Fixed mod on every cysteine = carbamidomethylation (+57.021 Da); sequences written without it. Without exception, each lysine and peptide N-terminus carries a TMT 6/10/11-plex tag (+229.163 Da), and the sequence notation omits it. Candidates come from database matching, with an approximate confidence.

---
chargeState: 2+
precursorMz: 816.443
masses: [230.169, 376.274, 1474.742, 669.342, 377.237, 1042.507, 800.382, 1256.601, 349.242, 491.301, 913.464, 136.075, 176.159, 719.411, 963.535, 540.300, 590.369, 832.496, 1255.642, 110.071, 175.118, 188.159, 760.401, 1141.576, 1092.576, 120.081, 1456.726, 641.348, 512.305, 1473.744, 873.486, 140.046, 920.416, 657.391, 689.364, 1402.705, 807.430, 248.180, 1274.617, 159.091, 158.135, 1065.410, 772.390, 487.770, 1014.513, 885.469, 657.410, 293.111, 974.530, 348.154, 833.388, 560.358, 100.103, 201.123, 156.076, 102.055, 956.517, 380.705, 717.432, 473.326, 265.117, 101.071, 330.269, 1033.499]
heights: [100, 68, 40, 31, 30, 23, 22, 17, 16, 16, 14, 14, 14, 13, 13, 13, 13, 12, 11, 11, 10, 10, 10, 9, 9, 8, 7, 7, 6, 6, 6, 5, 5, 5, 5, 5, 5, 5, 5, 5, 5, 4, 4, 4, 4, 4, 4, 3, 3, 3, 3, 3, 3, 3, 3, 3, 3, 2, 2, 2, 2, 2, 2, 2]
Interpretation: FYQ(+0.98)MLEVDK
Assignment confidence: 99%
Matched intensity: 70%
Bond coverage: 8 of 8
Measured neutral mass: 1630.871 Da
Peaks accounted for: 102.055 E immonium | 120.081 F immonium | 136.075 Y immonium | 230.169 whole tag | 265.117 int YQ(+0.98)-CO | 293.111 int YQ(+0.98) | 349.242 a(1) | 376.274 y(1) | 377.237 b(1) | 491.301 y(2) | 512.305 a(2) | 540.300 b(2) | 590.369 y(3) | 641.348 a(3) | 669.342 b(3) | 719.411 y(4) | 772.390 a(4) | 800.382 b(4) | 807.430 precursor-H2O^2 | 832.496 y(5) | 885.469 a(5) | 913.464 b(5) | 963.535 y(6) | 1014.513 a(6) | 1042.507 b(6) | 1092.576 y(7) | 1141.576 b(7) | 1255.642 y(8) | 1256.601 b(8)

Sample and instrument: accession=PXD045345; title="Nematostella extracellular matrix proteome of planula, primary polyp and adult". Organism: Nematostella vectensis. Sample conditions: material: decellularized mesoglea (extracellular matrix). Proteins were proteolysed with trypsin. Spectra were acquired on Q Exactive.